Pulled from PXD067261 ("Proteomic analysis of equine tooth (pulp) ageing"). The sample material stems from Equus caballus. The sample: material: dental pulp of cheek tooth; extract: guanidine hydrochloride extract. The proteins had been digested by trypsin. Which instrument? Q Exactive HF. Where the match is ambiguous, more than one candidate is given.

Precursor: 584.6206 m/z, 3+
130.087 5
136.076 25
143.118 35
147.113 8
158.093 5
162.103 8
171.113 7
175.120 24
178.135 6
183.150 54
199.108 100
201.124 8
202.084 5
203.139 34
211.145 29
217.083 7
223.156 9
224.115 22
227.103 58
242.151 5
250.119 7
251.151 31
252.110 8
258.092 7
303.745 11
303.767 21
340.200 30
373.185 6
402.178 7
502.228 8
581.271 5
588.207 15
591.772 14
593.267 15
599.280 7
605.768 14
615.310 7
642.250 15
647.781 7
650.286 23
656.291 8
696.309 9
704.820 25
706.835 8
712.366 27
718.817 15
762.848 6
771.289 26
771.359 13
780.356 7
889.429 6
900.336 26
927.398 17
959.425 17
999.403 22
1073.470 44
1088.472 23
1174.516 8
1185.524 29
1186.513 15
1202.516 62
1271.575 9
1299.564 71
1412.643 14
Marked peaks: 203.139 is y2, 340.200 is y3, 927.398 is y8, 771.359 is y13^2, 211.145 is b2, 712.366 is b6, 1412.643 is b12, 706.835 is b12^2, 762.848 is y13-NH3^2, 183.150 is a2
Proposed peptide: LPESERLPC[Carbamidomethyl]SENHLA, probability 0.65